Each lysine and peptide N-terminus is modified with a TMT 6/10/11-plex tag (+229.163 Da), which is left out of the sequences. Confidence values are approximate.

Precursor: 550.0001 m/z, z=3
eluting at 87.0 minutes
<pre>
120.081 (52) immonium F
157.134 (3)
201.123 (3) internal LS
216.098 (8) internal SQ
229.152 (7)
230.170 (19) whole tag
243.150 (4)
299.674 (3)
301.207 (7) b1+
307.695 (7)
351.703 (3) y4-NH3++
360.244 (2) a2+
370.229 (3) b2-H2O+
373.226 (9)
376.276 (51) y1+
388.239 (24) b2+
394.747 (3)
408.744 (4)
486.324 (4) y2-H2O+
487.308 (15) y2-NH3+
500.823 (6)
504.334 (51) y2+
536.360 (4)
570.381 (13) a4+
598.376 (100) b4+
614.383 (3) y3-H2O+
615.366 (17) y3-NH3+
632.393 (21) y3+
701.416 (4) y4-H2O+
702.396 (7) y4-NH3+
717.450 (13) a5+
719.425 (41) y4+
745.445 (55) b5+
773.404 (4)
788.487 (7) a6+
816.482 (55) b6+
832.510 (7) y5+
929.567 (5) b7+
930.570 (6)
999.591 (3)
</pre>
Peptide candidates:
1) ASPLFALSQQK (prob. 99%)
Modifications: only the fixed ones | Formula: C70[13C]8H128N16[15N]2O20 | Calculated mass: 1646.9761 Da | Precursor error: +1.4 ppm | Share of listed intensity explained: 91% | Organism: Drosophila melanogaster | Precursor neutral mass: 1646.978 Da

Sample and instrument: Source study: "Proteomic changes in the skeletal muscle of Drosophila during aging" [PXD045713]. The sample material stems from Drosophila melanogaster. The study asks how the skeletal muscle proteome of Drosophila changes with age, as part of work on the ubiquitin-conjugating enzyme UBE2D/eff in proteostasis. Thoraces from young (1-week) and old (8-week) male w1118 flies (5 biological replicates each) were TMT-labelled, pooled and fractionated, so every run holds all samples. Experimental condition: run type: fraction series; strain: w1118; material: thorax (skeletal muscle), male; mixed conditions: age 1 week and 8 weeks; fraction: 13. Protease used: trypsin. Peptides were fragmented with HCD and the spectra were recorded on Orbitrap Fusion.